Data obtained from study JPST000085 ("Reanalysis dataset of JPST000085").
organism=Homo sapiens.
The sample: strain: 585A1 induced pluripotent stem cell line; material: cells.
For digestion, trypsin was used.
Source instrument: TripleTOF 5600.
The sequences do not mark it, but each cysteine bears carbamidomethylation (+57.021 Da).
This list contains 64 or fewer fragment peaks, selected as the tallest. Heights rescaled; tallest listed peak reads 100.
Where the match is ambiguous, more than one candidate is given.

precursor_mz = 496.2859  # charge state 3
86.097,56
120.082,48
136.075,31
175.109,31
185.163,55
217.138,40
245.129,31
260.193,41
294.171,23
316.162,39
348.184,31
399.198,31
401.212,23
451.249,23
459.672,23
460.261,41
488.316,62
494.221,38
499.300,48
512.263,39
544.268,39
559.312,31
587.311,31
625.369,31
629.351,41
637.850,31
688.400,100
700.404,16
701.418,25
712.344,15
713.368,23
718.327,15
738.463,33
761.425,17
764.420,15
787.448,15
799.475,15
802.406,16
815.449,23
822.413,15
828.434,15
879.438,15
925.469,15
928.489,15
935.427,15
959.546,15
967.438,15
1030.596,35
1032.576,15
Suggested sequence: LVPFATAVAELDLK
Probability: 99%
Molecular formula: C70H115N15O20
Calculated monoisotopic mass: 1485.8443 Da
Share of listed intensity explained: 36%
Cleavages seen: 7 of 13
Protein's organism: Homo sapiens
Ions assigned:
m/z 260.193: y2
m/z 488.316: y4
m/z 688.400: y6
m/z 787.448: y7
m/z 959.546: y9
m/z 1030.596: y10
m/z 637.850: y12(2+)
m/z 700.404: b7
m/z 799.475: b8
m/z 629.351: y12-NH3(2+)
m/z 185.163: a2
m/z 86.097: imm L/I
m/z 120.082: imm F